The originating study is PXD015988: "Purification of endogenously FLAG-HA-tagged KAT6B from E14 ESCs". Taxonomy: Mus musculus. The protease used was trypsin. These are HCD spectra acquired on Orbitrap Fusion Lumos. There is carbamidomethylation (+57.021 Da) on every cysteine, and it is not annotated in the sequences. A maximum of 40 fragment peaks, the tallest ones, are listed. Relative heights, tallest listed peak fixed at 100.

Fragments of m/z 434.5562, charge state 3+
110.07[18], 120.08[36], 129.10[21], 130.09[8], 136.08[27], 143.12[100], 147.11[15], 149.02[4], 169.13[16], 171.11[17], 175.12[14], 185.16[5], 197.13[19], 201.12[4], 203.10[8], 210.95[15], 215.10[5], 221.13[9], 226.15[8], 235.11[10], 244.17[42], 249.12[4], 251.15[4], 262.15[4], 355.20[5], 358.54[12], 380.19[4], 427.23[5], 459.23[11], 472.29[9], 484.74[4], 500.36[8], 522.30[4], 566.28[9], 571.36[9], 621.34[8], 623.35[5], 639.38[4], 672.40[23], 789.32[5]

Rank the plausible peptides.
- GLVDFM[Oxidation]HLEPK, probability 99%

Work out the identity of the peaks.
143.12 = a2 | 244.17 = y2 | 120.08 = F immonium | 129.10 = y1-H2O | 110.07 = H immonium | 171.11 = b2 | 147.11 = y1 | 459.23 = y7 2+ | 566.28 = y9 2+ | 226.15 = y2-H2O | 130.09 = y1-NH3 | 215.10 = int VD | 623.35 = y5 | 355.20 = y3-H2O | 427.23 = y7-CH4SO 2+ | 380.19 = int HLE | 251.15 = int HL

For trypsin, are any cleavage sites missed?
None present.

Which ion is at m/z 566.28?
What appears at m/z 566.28 is y9 2+, namely the last 9 residues (VDFMHLEPK), charge 2+.